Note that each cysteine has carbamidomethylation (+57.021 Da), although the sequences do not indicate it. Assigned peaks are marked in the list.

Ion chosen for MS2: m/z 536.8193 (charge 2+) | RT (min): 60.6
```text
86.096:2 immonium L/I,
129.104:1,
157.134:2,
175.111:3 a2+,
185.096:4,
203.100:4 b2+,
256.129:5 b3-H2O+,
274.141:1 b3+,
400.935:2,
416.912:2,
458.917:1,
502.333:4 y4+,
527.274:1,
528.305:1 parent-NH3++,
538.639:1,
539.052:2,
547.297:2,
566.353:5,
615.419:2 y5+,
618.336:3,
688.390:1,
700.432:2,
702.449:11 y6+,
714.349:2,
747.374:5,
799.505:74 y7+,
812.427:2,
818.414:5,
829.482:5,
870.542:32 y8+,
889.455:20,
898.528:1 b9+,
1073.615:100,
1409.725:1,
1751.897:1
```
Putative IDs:
* TTAPSIILTR: 0.99
Theoretical neutral mass: 1071.6288 Da | Matched intensity: 45% | Cleavages seen: 6 of 9 | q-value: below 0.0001 | Observed mass: 1071.624 Da

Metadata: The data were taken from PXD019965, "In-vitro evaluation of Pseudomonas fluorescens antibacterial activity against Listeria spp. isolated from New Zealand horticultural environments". Sample origin: Pseudomonas fluorescens. Protease: trypsin. Data were collected on TripleTOF 6600.